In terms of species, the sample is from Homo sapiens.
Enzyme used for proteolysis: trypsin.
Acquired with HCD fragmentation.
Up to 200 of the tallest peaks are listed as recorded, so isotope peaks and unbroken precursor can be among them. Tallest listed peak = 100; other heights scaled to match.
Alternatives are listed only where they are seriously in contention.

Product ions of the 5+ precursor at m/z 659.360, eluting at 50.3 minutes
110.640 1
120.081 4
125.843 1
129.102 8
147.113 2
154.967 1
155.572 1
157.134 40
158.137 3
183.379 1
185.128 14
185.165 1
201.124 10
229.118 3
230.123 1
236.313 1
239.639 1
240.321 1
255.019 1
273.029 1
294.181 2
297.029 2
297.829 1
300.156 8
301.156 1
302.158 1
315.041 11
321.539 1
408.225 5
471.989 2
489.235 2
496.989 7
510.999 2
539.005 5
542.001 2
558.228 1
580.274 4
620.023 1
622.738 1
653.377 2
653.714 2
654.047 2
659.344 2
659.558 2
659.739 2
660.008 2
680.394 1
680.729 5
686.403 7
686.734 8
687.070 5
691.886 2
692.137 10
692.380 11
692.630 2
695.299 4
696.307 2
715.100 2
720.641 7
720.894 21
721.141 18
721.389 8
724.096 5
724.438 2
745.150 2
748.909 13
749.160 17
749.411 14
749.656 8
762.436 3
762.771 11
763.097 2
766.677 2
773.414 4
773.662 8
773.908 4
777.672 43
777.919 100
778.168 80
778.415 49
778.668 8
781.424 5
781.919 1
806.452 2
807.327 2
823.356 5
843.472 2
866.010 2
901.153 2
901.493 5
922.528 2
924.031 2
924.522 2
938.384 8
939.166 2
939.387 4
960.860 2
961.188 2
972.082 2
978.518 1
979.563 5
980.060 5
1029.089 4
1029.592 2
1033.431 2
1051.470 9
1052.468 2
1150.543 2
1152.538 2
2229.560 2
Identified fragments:
* 147.113 = y1
* 294.181 = y2
* 408.225 = y3
* 580.274 = y5
* 695.299 = y6
* 823.356 = y7
* 938.384 = y8
* 1051.470 = y9
* 1150.543 = y10
* 185.128 = b2
* 300.156 = b3
* 129.102 = y1-H2O
* 157.134 = a2
* 120.081 = F immonium
* 158.137 = a2 M+1
* 301.156 = b3 M+1
* 696.307 = y6 M+1
* 939.387 = y8 M+1
* 1052.468 = y9 M+1
ID: ALDIDFATRKIAVRLTQTKVIDQDGDNFK via the M+1 peak (90%)
Modifications: none; Chemical formula: C145H239N41O46; Calculated mass: 3290.7623 Da; Bond coverage: 11 of 28; Protein: Retinol-binding protein 2 (RBP2, P50120); Neutral mass: 3291.764 Da (M+1 peak)